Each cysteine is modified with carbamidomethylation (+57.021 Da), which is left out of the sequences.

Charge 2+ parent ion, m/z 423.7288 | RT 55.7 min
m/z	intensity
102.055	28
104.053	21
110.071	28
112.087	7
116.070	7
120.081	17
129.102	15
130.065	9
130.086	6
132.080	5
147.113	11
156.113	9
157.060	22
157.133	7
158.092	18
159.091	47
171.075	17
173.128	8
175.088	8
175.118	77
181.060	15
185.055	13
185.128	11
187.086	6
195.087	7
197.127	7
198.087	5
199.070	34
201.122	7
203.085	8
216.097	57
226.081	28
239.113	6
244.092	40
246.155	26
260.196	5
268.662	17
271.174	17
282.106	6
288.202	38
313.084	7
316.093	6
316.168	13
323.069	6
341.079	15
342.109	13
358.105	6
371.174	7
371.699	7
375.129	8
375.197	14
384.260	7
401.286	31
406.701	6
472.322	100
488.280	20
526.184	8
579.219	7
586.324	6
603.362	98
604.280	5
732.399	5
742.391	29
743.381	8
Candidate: NEMALLR
Confidence: very high, 99%
Mods: none; Formula: C35H63N11O11S; Precursor error: +0.1 ppm; Matched intensity: 55%; Cleavages seen: 6 of 6; Protein: Ubiquinol--cytochrome-c reductase subunit (DASC09_014160, A0AAV5QHD9); Residues: 435-441; Neutral mass: 845.443 Da
Peak assignments: immonium E = 102.06; immonium M = 104.05; immonium R-NH3 = 112.09; int. AL-CO = 157.13; y1-NH3 = 158.09; int. MA-CO = 175.09; y1 = 175.12; int. AL = 185.13; int. MA = 203.09; a2 = 216.10; b2-H2O = 226.08; b2 = 244.09; y2-NH3 = 271.17; y2 = 288.20; int. MAL = 316.17; b3-NH3 = 358.11; b3 = 375.13; y3-NH3 = 384.26; y3 = 401.29; y4 = 472.32; y5 = 603.36; y6 = 732.40

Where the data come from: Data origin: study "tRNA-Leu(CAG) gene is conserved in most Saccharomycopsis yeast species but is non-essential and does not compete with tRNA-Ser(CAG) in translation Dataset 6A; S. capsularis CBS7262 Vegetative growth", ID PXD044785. Sample: Saccharomycopsis capsularis. enzyme=trypsin. Note that the data were acquired on Q Exactive with HCD fragmentation.